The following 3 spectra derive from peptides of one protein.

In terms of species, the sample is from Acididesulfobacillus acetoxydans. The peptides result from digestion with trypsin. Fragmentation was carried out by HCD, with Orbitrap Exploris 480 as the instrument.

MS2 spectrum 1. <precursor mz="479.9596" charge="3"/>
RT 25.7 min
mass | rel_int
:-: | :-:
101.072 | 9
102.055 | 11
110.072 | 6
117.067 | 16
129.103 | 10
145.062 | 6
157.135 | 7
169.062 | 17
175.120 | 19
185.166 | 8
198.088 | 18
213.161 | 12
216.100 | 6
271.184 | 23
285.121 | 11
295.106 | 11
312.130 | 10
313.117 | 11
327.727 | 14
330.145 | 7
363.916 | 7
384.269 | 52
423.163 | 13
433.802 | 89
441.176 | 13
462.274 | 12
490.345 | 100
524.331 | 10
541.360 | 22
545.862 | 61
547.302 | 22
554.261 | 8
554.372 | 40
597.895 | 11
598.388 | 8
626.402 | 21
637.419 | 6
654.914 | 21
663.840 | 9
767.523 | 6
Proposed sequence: EGGSQLVLLPLRR
Match probability: 99%
Fragment assignments: y1 at 175.120 | y4 at 541.360 | y4²⁺ at 271.184 | y5²⁺ at 327.727 | y6 at 767.523 | y6²⁺ at 384.269 | y7²⁺ at 433.802 | y8²⁺ at 490.345 | y9²⁺ at 554.372 | y10²⁺ at 597.895 | y11²⁺ at 626.402 | y12²⁺ at 654.914 | y4-NH3 at 524.331 | y5-NH3 at 637.419 | y9-NH3²⁺ at 545.862 | b2-H2O at 169.062 | b4-H2O at 313.117 | b5-H2O at 441.176 | b6-H2O at 554.261 | a1 at 102.055 | a3 at 216.100 | int GS-CO at 117.067 | int GS at 145.062 | int LV-CO at 185.166 | int LV at 213.161 | int GGSQ at 330.145 | immonium Q at 101.072

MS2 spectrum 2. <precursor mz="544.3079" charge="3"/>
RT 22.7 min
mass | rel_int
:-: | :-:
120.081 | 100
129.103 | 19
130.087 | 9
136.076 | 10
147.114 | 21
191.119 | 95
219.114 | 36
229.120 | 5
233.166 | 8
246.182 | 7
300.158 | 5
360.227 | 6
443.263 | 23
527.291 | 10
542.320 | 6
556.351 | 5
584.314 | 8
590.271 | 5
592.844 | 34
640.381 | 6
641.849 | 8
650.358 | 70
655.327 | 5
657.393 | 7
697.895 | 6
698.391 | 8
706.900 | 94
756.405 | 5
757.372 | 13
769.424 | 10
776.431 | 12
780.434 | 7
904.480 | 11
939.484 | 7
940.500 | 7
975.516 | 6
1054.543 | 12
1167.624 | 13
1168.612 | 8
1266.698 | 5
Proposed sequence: AFLDTNGVRPSINVK
Match probability: 99%
Fragment assignments: y1 at 147.114 | y2 at 246.182 | y3 at 360.227 | y6 at 657.393 | y10²⁺ at 542.320 | y11²⁺ at 592.844 | y12²⁺ at 650.358 | y13²⁺ at 706.900 | y14²⁺ at 780.434 | b2 at 219.114 | y1-H2O at 129.103 | y1-NH3 at 130.087 | y12-NH3²⁺ at 641.849 | y13-H2O²⁺ at 697.895 | y13-NH3²⁺ at 698.391 | b10-NH3 at 1054.543 | a2 at 191.119 | int LD at 229.120 | immonium F at 120.081
Likely interfering peptide: GSVHGYGVVGYLPQAK (3+), giving y4 at 443.263 | y5 at 556.351 | b8 at 757.372 | y7 at 776.431

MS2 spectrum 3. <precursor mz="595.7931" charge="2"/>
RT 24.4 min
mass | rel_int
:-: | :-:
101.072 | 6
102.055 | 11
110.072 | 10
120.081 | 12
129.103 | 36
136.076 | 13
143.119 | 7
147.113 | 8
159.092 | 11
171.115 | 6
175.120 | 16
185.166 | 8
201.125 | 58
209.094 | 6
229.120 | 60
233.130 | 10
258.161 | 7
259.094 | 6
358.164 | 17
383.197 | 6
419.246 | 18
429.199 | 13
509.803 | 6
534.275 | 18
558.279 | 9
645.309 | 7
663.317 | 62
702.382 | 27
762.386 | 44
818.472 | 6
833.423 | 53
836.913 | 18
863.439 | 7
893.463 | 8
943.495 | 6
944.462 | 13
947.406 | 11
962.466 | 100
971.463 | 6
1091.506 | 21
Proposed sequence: VEEAVEDLMR
Match probability: 99%
Fragment assignments: y1 at 175.120 | y3 at 419.246 | y4 at 534.275 | y5 at 663.317 | y6 at 762.386 | y7 at 833.423 | y8 at 962.466 | y9 at 1091.506 | b2 at 229.120 | b3 at 358.164 | b4 at 429.199 | y5-H2O at 645.309 | y8-H2O at 944.462 | a2 at 201.125 | int AV-CO at 143.119 | int AV at 171.115 | int EE at 259.094 | immonium E at 102.055

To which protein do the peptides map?
AIR synthase related protein, C-terminal domain (DEACI_1918, A0A8S0WNE0).

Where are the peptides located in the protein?
AFLDTNGVRPSINVK (658-672), EGGSQLVLLPLRR (889-901), VEEAVEDLMR (1143-1152).

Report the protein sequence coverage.
The peptides include 38 of the 1321 residues of the protein (3%).